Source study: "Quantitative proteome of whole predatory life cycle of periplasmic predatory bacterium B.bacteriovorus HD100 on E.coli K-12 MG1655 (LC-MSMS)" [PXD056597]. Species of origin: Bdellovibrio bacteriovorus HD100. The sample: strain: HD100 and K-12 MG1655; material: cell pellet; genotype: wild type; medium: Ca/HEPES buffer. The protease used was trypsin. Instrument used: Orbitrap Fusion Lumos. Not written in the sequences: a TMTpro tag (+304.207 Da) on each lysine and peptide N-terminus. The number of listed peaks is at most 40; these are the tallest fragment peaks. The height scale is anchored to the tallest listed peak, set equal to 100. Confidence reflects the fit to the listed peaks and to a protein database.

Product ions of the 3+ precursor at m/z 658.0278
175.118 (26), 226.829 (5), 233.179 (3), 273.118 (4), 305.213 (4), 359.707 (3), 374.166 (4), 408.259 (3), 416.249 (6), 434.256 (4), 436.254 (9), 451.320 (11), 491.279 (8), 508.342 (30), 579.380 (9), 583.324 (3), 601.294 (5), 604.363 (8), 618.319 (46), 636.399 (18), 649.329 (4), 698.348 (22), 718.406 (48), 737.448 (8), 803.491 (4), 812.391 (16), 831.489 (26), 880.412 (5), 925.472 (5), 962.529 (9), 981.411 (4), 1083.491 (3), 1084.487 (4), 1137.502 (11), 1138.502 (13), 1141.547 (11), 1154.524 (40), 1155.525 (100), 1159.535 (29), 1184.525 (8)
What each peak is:
- 451.320: y1 +K
- 508.342: y2 +G
- 579.380: y3 +A
- 636.399: y4 +G
- 737.448: y5 +T
- 434.256: b1 +E
- 491.279: b2 +G
- 604.363: b3 +L
- 718.406: b4 +N
- 831.489: b5 +I
- 962.529: b6 +M
- 803.491: a5
- 305.213: intact tag
Best hit: EGLNIMSGETGAGK 0.99
Modified residues: only the fixed ones; Formula: C71[13C]14H144N18[15N]4O28S; Calculated monoisotopic mass: 1971.0592 Da; Bonds covered: 11 of 13; Source protein: DNA repair protein RecN (recN, Q6MII4); Position in protein: 22-35; Taxon: Bdellovibrio bacteriovorus; Neutral mass: 1971.062 Da
Looks chimeric with: MFDNLTDR/2 at m/z 658.34, with y1 175.118, b2 583.324, y5 618.319, b3 698.348, b4 812.391, y7 880.412, b5 925.472, b7 1141.547